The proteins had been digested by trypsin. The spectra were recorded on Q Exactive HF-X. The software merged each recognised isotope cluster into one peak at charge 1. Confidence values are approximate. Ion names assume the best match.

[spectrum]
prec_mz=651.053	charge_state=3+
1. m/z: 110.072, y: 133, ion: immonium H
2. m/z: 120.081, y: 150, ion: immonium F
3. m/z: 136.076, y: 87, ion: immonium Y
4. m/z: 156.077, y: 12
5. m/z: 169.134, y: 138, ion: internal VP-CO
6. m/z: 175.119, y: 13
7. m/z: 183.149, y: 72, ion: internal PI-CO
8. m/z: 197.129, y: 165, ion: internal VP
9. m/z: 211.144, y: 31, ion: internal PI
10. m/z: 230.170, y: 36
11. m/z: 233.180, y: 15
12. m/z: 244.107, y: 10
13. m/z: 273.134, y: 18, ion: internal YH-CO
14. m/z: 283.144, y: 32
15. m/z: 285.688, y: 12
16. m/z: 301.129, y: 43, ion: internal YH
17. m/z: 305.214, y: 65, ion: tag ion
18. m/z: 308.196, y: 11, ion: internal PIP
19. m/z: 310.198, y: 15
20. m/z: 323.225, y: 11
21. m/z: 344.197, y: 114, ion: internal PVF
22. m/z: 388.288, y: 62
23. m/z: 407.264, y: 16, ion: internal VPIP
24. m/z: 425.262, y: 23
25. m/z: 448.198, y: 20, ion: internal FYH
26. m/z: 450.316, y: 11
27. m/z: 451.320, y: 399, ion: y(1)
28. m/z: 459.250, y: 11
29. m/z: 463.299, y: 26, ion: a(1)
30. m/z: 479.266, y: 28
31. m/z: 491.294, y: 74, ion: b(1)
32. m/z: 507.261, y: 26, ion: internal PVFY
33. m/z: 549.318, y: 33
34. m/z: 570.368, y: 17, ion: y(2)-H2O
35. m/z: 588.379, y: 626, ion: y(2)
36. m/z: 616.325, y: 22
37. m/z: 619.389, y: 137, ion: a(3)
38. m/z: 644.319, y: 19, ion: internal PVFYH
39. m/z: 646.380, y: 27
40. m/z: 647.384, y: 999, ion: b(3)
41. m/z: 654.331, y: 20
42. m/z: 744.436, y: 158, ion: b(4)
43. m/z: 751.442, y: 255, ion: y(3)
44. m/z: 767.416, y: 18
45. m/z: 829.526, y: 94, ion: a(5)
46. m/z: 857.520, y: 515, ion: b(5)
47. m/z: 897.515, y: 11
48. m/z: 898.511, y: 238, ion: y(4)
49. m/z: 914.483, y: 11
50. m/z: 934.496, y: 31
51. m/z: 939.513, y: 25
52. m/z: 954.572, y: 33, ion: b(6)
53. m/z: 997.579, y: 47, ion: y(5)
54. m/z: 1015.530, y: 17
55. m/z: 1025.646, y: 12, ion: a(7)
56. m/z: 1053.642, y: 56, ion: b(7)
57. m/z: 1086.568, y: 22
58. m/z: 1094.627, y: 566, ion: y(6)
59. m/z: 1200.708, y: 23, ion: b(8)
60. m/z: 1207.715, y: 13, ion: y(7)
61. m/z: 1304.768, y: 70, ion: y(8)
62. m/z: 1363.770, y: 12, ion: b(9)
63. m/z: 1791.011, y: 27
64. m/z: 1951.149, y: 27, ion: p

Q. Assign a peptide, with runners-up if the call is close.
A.
* [+304.2071]-WGVPIPVFYHK[+304.2071] (very strong)

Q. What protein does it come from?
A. Isoleucine--tRNA ligase, mitochondrial (IARS2, A0A9F2WAB4), residues 604 to 614.

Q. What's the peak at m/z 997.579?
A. m/z 997.579: y(5), the last 5 residues (VFYHK), charge 1+.

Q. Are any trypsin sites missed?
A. None present.

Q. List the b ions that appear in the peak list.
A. b1, b3, b4, b5, b6, b7, b8 and b9.